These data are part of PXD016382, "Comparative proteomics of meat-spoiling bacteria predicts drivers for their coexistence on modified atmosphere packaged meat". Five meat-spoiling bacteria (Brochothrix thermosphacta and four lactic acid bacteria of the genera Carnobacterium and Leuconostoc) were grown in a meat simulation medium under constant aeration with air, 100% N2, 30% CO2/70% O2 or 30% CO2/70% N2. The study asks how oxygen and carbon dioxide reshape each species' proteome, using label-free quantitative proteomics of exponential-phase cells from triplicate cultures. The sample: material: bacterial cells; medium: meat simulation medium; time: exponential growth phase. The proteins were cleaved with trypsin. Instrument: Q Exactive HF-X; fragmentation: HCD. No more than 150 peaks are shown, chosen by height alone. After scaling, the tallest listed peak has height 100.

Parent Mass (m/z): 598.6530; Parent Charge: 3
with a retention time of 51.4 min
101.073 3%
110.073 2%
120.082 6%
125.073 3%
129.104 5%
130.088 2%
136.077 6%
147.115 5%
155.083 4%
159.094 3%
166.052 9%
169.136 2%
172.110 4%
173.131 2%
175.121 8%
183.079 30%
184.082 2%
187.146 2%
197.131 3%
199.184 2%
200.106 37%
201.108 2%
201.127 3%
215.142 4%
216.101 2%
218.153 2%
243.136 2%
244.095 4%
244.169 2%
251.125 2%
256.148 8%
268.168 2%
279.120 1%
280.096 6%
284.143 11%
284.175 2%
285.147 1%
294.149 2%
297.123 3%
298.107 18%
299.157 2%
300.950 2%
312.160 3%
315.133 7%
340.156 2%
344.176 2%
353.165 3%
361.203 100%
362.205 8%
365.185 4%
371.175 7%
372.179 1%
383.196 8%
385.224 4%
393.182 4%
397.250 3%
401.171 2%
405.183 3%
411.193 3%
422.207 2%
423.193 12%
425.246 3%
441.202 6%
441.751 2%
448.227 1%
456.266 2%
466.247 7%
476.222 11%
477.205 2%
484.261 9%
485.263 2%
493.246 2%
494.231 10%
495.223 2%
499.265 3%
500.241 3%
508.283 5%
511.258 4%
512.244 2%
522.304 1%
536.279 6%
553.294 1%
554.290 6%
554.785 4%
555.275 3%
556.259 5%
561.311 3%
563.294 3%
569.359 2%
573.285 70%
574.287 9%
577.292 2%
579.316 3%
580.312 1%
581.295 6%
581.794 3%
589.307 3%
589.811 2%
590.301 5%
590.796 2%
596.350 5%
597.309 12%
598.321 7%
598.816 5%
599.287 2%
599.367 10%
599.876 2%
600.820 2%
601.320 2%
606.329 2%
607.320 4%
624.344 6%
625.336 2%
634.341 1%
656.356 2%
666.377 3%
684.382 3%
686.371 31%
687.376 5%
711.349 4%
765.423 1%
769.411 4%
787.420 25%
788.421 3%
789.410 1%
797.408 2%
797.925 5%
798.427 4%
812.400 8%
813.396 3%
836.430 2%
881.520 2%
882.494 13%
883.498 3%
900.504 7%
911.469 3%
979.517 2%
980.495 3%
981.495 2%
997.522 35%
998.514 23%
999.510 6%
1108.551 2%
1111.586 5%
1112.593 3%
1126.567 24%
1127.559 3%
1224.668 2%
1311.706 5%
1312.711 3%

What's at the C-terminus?
Lysine (K).

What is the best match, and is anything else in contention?
1. AQPWSLISVTNPDTHK (very strong, 99%)

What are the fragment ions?
200.106 = b2, 183.079 = b2-NH3, 812.400 = y7, 129.104 = y1-H2O, 1311.706 = y12, 1111.586 = y10, 797.925 = y14^2, 147.115 = y1, 711.349 = y6, 798.427 = y14^2+i, 172.110 = a2, 385.224 = y3, 911.469 = y8, 1312.711 = y12+i, 813.396 = y7+i, 980.495 = y9-H2O, 159.094 = imm. W, 1112.593 = y10+i, 101.073 = imm. Q, 299.157 = y5^2, 1224.668 = y11, 201.108 = b2+i, 184.082 = b2-NH3+i, 981.495 = y9-H2O+i, 130.088 = y1-NH3, 656.356 = y12^2, 110.073 = imm. H, 284.175 = y2, 789.410 = y14-NH3^2

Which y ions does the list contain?
y1, y2, y3, y5, y6, y7, y8, y10, y11, y12 and y14.